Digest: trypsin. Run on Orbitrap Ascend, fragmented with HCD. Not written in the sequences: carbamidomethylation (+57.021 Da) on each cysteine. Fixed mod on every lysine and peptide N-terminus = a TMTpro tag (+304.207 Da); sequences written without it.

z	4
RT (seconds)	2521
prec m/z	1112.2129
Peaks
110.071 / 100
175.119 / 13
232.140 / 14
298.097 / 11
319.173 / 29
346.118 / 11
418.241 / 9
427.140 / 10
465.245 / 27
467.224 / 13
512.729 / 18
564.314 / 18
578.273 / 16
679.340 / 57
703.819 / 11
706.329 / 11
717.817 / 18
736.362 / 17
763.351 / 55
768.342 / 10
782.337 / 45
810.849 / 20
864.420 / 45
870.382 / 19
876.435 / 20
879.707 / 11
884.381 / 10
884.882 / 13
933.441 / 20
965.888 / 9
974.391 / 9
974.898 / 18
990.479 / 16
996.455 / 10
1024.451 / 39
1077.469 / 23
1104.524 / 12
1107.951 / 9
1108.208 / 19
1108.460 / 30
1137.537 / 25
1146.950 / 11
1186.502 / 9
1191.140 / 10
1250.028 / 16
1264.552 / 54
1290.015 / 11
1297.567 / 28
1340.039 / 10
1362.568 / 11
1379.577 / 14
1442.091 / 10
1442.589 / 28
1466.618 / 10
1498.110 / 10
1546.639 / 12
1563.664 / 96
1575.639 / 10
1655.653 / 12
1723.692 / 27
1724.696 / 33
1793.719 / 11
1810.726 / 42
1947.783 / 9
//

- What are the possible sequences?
  CVDGQCICHEGFTGLDCGQHSCPSDCNNLGQCVSGR (very strong, 99%)

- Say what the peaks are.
  y1: 175.119
y2: 232.140
y3: 319.173
y4: 418.241
y5: 578.273
y6: 706.329
y7: 763.351
y8: 876.435
y9: 990.479
y10: 1104.524
y11: 1264.552
y12: 1379.577
y13: 1466.618
y15: 1723.692
y16: 1810.726
y17: 1947.783
y17++: 974.391
y20++: 1146.950
y24++: 1340.039
b1: 465.245
b2: 564.314
b3: 679.340
b4: 736.362
b5: 864.420
b6: 1024.451
b7: 1137.537
b8: 1297.567
b9++: 717.817
b10: 1563.664
b10++: 782.337
b11++: 810.849
b12++: 884.381
b16++: 1077.469
b19++: 1250.028
b22++: 1442.091
y17-NH3++: 965.888
b10-NH3: 1546.639
a6: 996.455
precursor-NH3++++: 1107.951
CH internal: 298.097
GQC internal: 346.118
CHE internal: 427.140
Imm-H: 110.071
b12++ isotope: 884.882
y17++ isotope: 974.898
precursor-NH3++++ isotope: 1108.208
precursor-NH3++++ 2nd isotope: 1108.460
b22++ isotope: 1442.589
y15 isotope: 1724.696

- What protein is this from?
  Tenascin (TNC, P24821), residues 573 to 608.

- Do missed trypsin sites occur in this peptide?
  No missed cleavages.